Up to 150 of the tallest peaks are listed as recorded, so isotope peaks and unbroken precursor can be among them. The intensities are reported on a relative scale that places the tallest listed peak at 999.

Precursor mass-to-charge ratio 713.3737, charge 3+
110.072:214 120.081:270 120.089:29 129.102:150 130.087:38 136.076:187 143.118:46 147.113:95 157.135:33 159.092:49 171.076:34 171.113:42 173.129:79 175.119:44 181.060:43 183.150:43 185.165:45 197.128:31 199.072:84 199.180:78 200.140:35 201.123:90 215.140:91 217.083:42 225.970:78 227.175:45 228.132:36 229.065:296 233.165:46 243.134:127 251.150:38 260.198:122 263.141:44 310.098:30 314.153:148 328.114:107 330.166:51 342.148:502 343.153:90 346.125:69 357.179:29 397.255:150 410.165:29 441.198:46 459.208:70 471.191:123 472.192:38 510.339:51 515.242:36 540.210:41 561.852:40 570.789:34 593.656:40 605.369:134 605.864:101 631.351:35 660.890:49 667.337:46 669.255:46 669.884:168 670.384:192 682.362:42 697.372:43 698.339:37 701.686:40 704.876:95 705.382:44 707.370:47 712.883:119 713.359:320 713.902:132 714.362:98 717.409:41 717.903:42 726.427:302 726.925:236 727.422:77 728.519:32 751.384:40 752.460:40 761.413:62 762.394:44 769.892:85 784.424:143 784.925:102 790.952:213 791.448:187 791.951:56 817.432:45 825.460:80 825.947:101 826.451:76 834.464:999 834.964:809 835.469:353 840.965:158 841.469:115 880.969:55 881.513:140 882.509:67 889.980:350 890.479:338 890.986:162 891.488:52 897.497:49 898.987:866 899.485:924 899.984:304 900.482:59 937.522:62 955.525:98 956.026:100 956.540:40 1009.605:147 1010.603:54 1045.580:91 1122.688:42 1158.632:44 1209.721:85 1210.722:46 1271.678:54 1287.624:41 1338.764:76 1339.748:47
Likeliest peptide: MN(-nh3)LESEIESLKEELIHLK, 75%
Neutral mass: 2137.099 Da
Interpreted peaks: 110.072 -> imm. H | 129.102 -> y1-H2O | 130.087 -> y1-NH3 | 147.113 -> y1 | 173.129 -> int SL-CO | 199.072 -> int ES-H2O | 199.180 -> int LI-CO | 201.123 -> int SL | 215.140 -> int LE-CO | 217.083 -> int ES | 227.175 -> int LI | 229.065 -> b2 | 243.134 -> int LE | 251.150 -> int IH | 260.198 -> y2 | 314.153 -> a3 | 328.114 -> int ESE-H2O | 330.166 -> int LES | 342.148 -> b3 | 343.153 -> b3 isotope | 346.125 -> int ESE | 397.255 -> y3 | 459.208 -> int LESE | 471.191 -> b4 | 472.192 -> b4 isotope | 510.339 -> y4 | 540.210 -> b5-H2O | 561.852 -> y9++ | 605.369 -> y10++ | 660.890 -> y11-H2O++ | 669.255 -> b6-H2O | 669.884 -> y11++ | 670.384 -> y11++ isotope | 707.370 -> prec-H2O+++ | 726.427 -> y12++ | 726.925 -> y12++ isotope | 727.422 -> y12++ 2nd isotope | 752.460 -> y6 | 790.952 -> y13++ | 791.448 -> y13++ isotope | 791.951 -> y13++ 2nd isotope | 825.460 -> y14-H2O++ | 825.947 -> y14-NH3++ | 826.451 -> y14-NH3++ isotope | 834.464 -> y14++ | 834.964 -> y14++ isotope | 835.469 -> y14++ 2nd isotope | 881.513 -> y7 | 882.509 -> y7 isotope | 889.980 -> y15-H2O++ | 890.479 -> y15-H2O++ isotope | 890.986 -> y15-H2O++ 2nd isotope | 891.488 -> y15-H2O++ 3rd isotope | 898.987 -> y15++ | 899.485 -> y15++ isotope | 899.984 -> y15++ 2nd isotope | 900.482 -> y15++ 3rd isotope | 955.525 -> y16++ | 956.026 -> y16++ isotope | 1009.605 -> y8 | 1010.603 -> y8 isotope | 1122.688 -> y9 | 1209.721 -> y10 | 1210.722 -> y10 isotope | 1338.764 -> y11

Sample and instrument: Sampled organism(s): Scophthalmus maximus. Sample details: material: liver lipid droplets; time: 48 hours post-injection; treatment: PBS injection (control). The peptides result from digestion with trypsin. MS/MS on Q Exactive HF, fragmentation by HCD.